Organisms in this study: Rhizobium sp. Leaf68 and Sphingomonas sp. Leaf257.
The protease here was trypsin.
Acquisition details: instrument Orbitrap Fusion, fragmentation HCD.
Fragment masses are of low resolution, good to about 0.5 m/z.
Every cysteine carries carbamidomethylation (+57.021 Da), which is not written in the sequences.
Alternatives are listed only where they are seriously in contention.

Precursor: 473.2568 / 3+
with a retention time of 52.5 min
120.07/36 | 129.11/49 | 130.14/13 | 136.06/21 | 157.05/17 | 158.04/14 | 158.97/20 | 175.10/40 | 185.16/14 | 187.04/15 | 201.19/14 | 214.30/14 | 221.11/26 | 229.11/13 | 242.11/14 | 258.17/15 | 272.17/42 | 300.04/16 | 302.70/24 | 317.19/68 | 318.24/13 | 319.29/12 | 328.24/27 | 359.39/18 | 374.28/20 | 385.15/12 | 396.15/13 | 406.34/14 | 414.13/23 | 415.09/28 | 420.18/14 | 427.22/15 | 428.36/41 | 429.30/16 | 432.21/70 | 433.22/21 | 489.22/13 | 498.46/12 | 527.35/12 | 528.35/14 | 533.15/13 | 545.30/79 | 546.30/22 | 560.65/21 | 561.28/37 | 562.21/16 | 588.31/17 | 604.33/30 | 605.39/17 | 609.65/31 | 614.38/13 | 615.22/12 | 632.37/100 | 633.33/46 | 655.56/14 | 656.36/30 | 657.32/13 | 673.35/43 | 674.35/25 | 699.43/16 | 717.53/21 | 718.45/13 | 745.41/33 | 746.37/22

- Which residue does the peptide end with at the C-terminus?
  Arginine, R.

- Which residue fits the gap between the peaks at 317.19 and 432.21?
  The spacing of 115.02 matches aspartate (D), whose residue mass is 115.03.

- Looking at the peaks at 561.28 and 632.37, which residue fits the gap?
  That is a gap of 71.09, so it matches alanine (A) (residue mass 71.04).

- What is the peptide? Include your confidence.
  1) ERQFAIQLDAAR: almost certain

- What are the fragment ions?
  imm(F)	120.07
y1	175.10
y2-NH3	229.11
a2	258.17
y3	317.19
b3-H2O	396.15
b3 or y4-H2O	414.13
b7-H2O++	428.36
y4	432.21
y4 M+1	433.22
y5	545.30
y5 M+1	546.30
b4	561.28
b4 M+1	562.21
a5	604.33
b5	632.37
b5 M+1	633.33
y6	673.35
b6	745.41